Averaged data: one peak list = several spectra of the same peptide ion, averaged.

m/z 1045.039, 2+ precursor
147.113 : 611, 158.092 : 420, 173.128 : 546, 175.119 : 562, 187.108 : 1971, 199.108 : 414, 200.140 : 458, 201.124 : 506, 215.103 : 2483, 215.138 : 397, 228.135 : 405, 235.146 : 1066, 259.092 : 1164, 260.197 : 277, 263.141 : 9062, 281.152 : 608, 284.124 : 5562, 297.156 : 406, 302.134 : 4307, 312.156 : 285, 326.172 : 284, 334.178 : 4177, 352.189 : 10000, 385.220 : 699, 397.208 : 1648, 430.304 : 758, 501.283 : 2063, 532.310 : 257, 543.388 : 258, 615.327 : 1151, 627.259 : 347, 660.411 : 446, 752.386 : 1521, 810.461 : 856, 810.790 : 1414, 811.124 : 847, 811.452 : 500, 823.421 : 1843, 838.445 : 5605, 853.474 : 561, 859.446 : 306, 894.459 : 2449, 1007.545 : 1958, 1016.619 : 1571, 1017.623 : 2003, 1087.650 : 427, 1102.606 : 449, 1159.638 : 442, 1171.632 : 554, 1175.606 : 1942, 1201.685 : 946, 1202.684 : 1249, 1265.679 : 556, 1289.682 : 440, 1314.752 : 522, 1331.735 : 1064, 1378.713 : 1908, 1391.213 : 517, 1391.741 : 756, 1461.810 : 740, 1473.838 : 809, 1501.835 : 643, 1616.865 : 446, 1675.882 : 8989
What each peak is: y1 +K 147.113, y2 +L 260.197, y4 +GL 430.304, y5 +I 543.388, y9 1016.619, y10 +A 1087.650, y11 +N[+0.9840] 1202.684, y12 +E 1331.735, y14 +GL 1501.835, y15 +D 1616.865, y16++ +T 859.446, b2 +EE 259.092, b6-H2O 627.259, y9 13C 1017.623
Best candidate: EEITDGLEN[+0.9840]APQTFIGLLK
Estimated probability: 90%
Other possibilities: nothing close
Modifications: deamidation on N9 | Monoisotopic mass: 2088.0627 Da | Share of listed intensity explained: 11% | Bond coverage: 12 of 18 | Protein match: NADPH-dependent curcumin reductase (curA, P76113) | Taxon: Escherichia coli

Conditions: The sample was taken from Escherichia coli. The technique used to fragment the peptides was HCD.